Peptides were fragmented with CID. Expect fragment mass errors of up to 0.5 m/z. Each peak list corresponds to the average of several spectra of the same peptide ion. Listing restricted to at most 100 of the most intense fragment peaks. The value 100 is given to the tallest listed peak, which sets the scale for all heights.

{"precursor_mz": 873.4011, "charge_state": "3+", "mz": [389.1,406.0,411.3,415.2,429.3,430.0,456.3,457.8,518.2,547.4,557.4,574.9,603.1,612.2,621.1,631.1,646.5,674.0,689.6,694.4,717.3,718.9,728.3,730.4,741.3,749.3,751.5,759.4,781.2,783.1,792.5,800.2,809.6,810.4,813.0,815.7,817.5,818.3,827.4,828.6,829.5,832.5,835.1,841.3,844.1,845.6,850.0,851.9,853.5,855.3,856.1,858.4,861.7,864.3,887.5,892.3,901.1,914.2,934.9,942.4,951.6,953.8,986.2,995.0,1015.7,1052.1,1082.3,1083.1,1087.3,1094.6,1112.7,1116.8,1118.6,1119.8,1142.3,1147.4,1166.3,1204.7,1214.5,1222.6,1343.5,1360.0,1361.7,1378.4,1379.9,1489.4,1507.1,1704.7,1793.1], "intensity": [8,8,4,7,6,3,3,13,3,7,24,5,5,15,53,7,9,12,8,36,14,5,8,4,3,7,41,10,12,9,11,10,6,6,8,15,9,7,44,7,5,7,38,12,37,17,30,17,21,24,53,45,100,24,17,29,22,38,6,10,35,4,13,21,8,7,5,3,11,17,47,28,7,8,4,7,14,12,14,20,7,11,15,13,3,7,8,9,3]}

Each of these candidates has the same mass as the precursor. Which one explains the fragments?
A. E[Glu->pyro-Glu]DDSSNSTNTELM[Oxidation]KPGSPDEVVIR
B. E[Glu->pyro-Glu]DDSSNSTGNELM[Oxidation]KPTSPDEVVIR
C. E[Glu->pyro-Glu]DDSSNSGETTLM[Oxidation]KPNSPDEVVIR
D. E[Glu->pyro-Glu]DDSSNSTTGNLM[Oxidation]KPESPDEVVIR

B = E[Glu->pyro-Glu]DDSSNSTGNELM[Oxidation]KPTSPDEVVIR. In terms of matched b and y ions, the counts are 17 for A, 23 for B, 14 for C and 16 for D.

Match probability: 99%
Fragment assignments: y6 = 730.4, y7 +P = 827.4, y8 +S = 914.2, y9 +T = 1015.7, y10 +P = 1112.7, y11(2+) +K = 621.1, y12(2+) +M[Oxidation] = 694.4, y14(2+) +EL = 815.7, y16(2+) +GN = 901.1, y17(2+) +T = 951.6, y18(2+) +S = 995.0, y19(2+) +N = 1052.1, b7 = 717.3, b13 = 1378.4, b16 +KPT = 1704.7, b21(2+) = 1116.8, b22(2+) +V = 1166.3, y10-H2O = 1094.6, y17-H2O(2+) = 942.4, b6-H2O = 612.2, b8-H2O = 800.2, b16-H2O(2+) = 844.1, b17-H2O(2+) = 887.5, b23(2+) or y11-H2O = 1222.6, y7+i = 828.6